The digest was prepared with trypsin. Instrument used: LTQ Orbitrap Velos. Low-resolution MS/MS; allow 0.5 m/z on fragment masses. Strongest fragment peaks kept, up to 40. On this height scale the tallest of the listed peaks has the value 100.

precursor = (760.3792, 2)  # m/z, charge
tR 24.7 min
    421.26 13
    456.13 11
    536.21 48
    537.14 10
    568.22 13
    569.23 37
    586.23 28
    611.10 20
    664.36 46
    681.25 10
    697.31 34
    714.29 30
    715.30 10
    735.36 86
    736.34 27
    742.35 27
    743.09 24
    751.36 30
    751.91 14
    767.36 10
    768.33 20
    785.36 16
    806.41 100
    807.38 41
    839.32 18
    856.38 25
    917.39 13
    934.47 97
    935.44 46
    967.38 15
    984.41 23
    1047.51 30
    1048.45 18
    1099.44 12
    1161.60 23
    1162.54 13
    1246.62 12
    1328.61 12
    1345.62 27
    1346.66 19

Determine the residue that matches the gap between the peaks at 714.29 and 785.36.
The two peaks differ by 71.07; this matches alanine (A), residue mass 71.04.

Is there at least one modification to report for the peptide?
None to report.

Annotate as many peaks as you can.
- 421.26: y3+ +FVR
- 536.21: y4+ +D
- 664.36: y5+ +Q
- 735.36: y6+ +A
- 806.41: y7+ +A
- 934.47: y8+ +Q
- 1047.51: y9+ +L
- 1161.60: y10+ +N
- 681.25: y12++ +EA
- 586.23: b6+
- 714.29: b7+ +Q
- 785.36: b8+ +A
- 856.38: b9+ +A
- 984.41: b10+ +Q
- 1099.44: b11+ +D
- 1246.62: b12+ +F
- 1345.62: b13+ +V
- 917.39: y8-NH3+
- 456.13: b5-NH3+
- 568.22: b6-H2O+
- 569.23: b6-NH3+
- 697.31: b7-NH3+
- 767.36: b8-H2O+
- 768.33: b8-NH3+
- 839.32: b9-NH3+
- 967.38: b10-NH3+
- 1328.61: b13-NH3+
- 751.36: precursor-H2O++
- 537.14: y4+ isotope
- 715.30: b7+ isotope
- 736.34: y6+ isotope
- 807.38: y7+ isotope
- 935.44: y8+ isotope
- 1048.45: y9+ isotope
- 1162.54: y10+ isotope
- 1346.66: b13+ isotope

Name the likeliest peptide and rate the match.
ASEANLQAAQDFVR 99%

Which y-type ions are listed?
y3, y4, y5, y6, y7, y8, y9, y10 and y12.

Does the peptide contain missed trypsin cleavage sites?
Missed sites: 0.